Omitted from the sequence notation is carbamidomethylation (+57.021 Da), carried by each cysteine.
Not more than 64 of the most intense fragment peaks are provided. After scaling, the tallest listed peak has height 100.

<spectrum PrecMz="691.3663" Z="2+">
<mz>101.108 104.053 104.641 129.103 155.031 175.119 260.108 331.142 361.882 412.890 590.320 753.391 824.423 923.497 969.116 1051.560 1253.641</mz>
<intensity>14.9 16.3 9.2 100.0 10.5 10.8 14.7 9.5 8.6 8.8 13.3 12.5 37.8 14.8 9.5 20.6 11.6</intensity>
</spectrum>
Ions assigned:
m/z 101.108: a1
m/z 104.053: M immonium
m/z 175.119: y1
m/z 260.108: internal MQ
m/z 331.142: internal AMQ
m/z 590.320: y6
m/z 753.391: y7
m/z 824.423: y8
m/z 923.497: y9
m/z 1051.560: y10
m/z 1253.641: y12
Assignment: KAMQVAYTATAAR (confidence 0.99)
Chemical formula: C59H100N18O18S; Calculated mass: 1380.7184 Da; Explained intensity: 55%; Cleavages seen: 7 of 12; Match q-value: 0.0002; Observed mass: 1380.718 Da; Order taken from the database: A2-M3, T8-A12

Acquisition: The analysed material came from Cupriavidus necator H16. Conditions of this sample: strain: Re2058/pCB113 (derived from H16); material: promoter pull-down eluate from crude protein extract; medium: mineral salts medium with canola oil and urea; treatment: promoter DNA pull-down. The enzyme used for digestion was trypsin. Acquired on Q Exactive HF. Where isotope peaks gave a fragment's charge, it was converted to its singly charged m/z.